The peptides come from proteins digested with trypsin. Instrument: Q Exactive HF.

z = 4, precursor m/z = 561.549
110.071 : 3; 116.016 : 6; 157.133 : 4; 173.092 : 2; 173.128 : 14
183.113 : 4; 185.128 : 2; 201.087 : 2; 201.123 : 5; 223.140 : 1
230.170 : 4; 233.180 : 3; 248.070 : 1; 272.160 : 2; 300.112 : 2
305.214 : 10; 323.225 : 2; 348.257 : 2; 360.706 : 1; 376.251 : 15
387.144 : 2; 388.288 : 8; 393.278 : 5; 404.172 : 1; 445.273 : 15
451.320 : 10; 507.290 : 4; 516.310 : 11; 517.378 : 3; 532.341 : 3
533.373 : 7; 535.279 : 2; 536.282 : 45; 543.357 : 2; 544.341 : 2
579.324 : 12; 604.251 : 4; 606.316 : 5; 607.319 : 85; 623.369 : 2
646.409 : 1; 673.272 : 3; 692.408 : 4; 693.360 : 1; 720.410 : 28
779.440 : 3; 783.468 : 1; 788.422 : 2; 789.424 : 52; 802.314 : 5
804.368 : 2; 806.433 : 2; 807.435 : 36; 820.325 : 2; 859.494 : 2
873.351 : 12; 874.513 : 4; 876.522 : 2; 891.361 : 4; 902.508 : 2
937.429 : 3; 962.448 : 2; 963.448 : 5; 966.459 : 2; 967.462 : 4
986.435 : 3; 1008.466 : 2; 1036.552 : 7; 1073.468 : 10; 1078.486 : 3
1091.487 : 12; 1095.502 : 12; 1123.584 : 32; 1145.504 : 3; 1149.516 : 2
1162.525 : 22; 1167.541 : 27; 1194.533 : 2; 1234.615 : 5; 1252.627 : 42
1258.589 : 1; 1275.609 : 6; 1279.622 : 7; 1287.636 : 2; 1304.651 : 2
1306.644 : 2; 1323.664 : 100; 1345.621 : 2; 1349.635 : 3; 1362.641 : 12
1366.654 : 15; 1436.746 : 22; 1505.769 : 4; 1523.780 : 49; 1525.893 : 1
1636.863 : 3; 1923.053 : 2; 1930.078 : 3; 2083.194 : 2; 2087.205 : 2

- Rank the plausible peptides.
  [TMTpro]-AC[Carbamidomethyl]ALSIAESC[Carbamidomethyl]RPGDK[TMTpro] (prob. 98%)

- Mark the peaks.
  451.320 y1, 623.369 y3, 876.522 y5, 1036.552 y6, 1123.584 y7, 1252.627 y8, 1323.664 y9, 1436.746 y10, 1636.863 y12, 376.251 b1, 536.282 b2, 607.319 b3, 807.435 b5, 859.494 y5-NH3, 1234.615 y8-H2O, 1306.644 y9-NH3, 789.424 b5-H2O, 902.508 b6-H2O, 348.257 a1, 579.324 a3, 779.440 a5, 157.133 internal-AL-CO, 173.092 internal-AE-CO, 173.128 internal-LS-CO, 183.113 internal-LS-H2O, 185.128 internal-AL, 201.087 internal-AE, 201.123 internal-LS, 248.070 internal-SC[Carbamidomethyl], 272.160 internal-ALS, 404.172 internal-SC[Carbamidomethyl]R, 305.214 whole tag